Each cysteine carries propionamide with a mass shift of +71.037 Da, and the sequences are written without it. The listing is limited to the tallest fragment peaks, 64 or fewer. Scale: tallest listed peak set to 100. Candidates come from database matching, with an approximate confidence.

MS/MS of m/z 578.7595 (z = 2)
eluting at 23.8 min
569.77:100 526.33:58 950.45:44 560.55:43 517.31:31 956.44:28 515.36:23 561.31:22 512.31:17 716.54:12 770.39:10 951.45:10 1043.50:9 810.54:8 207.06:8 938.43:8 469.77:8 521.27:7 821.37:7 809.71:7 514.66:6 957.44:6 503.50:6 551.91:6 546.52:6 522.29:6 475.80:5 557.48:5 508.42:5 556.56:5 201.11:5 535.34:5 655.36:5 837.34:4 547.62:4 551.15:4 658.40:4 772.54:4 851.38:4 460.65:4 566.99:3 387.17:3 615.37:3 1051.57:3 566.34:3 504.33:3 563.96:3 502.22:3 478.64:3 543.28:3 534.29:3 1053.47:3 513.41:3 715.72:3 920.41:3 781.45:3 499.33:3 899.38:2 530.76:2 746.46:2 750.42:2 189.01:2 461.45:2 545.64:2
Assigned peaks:
- b2, 201.11
- y2, 207.06
- b4, 387.17
- y4, 499.33
- b5, 502.22
- b9-H2O++, 517.31
- b9++, 526.33
- prec-H2O++, 569.77
- y5, 655.36
- b6, 658.40
- y6, 770.39
- b7, 821.37
- y7, 899.38
- y8-H2O, 938.43
- b8, 950.45
- b8 iso1, 951.45
- y8, 956.44
- y8 iso1, 957.44
- y9, 1043.50
- b9, 1051.57
What it could be: {"LSGEDRYETS": "near certain"}
PTMs: none
Precursor error: +0.0 ppm
Explained intensity: 56%
Bonds covered: 9 of 9
Source protein: Precursor of the S-layer proteins (slpA, Q183M8)
Species: Clostridioides difficile
Precursor neutral mass: 1155.504 Da
Peptide ends: one end was not made by the enzyme
Order taken from the database: none

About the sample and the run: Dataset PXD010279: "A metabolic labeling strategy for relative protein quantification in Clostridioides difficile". The analysed material came from Clostridioides difficile 630. Sample conditions: strain: 630Δerm; material: cells; extract: cytosolic protein fraction; medium: brain heart infusion (BHI) complex medium; time: late exponential phase; internal standard: 15N-labelled cells grown on 15N-CDCM. Peptides were produced with trypsin as the protease. The measurements used LTQ Orbitrap Velos as the mass spectrometer and CID for fragmentation. Fragment masses are of low resolution, good to about 0.5 m/z.